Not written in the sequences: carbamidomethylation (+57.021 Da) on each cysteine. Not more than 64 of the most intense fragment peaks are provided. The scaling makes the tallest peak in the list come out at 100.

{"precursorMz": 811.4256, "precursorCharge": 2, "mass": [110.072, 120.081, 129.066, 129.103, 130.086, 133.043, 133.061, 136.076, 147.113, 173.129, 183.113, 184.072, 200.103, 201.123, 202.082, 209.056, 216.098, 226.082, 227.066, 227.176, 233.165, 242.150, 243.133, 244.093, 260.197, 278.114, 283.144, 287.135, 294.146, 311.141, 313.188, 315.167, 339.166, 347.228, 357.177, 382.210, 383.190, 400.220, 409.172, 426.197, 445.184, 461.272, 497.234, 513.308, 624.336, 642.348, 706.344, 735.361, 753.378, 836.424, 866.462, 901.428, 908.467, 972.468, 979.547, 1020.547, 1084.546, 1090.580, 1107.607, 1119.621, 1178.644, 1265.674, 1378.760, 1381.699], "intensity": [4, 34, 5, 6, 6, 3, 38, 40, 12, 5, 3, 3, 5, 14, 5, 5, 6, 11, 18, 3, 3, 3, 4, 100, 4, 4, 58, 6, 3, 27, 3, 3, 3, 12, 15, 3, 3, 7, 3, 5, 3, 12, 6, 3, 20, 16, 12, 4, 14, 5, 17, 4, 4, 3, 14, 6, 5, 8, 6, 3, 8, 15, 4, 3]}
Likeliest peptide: DQLSAQLLEYNSLK
ID confidence: confident, 99%
Close rivals: none close
Mods: none
Formula: C71H116N18O25
Monoisotopic mass: 1620.8359 Da
Precursor error: +0.5 ppm
From protein: Kinesin-related protein 4 (LOC118263352, A0A9R0F4D2)
Residues: 2186-2199
Order taken from the database: D1-Q2
Peaks accounted for: y1-H2O (129.103), y1-NH3 (130.086), imm Y (136.076), y1 (147.113), internal LS-CO (173.129), internal LS-H2O (183.113), internal NS-H2O (184.072), internal AQ (200.103), internal LS (201.123), internal NS (202.082), a2 (216.098), b2-H2O (226.082), b2-NH3 (227.066), internal LL (227.176), internal QL (242.150), internal LE (243.133), b2 (244.093), y2 (260.197), internal YN (278.114), internal SAQ (287.135), internal AQL (313.188), internal NSL (315.167), b3-H2O (339.166), y3 (347.228), b3 (357.177), internal QLSA (400.220), b4-H2O (426.197), y4 (461.272), b5-H2O (497.234), y5 (624.336), y6-H2O (735.361), y6 (753.378), y7 (866.462), y8 (979.547), y9-NH3 (1090.580), y9 (1107.607), y10 (1178.644), y11 (1265.674), y12 (1378.760)

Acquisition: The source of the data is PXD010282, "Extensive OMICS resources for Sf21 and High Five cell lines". Organisms in this study: Spodoptera frugiperda and Trichoplusia ni. Conditions of this sample: strain: Sf21; material: cells; extract: tryptic peptides, high pH reversed-phase prefractionated; method: MaxQuant Andromeda peak list, HCD FTMS. Proteins were digested with trypsin. Processing: isotope clusters collapsed and converted to charge 1; other peaks left as measured.